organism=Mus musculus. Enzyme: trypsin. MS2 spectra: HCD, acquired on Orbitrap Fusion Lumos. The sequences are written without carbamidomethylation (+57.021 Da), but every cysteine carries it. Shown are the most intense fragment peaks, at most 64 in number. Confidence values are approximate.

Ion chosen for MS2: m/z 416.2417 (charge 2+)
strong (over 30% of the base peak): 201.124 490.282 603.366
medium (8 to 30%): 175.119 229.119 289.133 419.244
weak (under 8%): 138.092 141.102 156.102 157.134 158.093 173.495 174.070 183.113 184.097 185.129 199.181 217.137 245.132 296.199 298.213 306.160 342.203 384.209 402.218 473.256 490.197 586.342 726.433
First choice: DLLALMR
Assignment confidence: 99%
Elemental formula: C36H66N10O10S
Precursor mass error: +0.5 ppm
Backbone bonds with an ion: 5 of 6
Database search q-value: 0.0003
Organism: Mus musculus
Explained peaks: {"201.124": "a2", "603.366": "y5", "490.282": "y4", "229.119": "b2", "419.244": "y3", "175.119": "y1", "289.133": "y2-17", "185.129": "internal LA", "306.160": "y2", "157.134": "internal LA-28", "402.218": "y3-17", "298.213": "internal LLA", "217.137": "internal LM-28", "342.203": "b3", "158.093": "y1-17", "473.256": "y4-17", "245.132": "internal LM", "586.342": "y5-17"}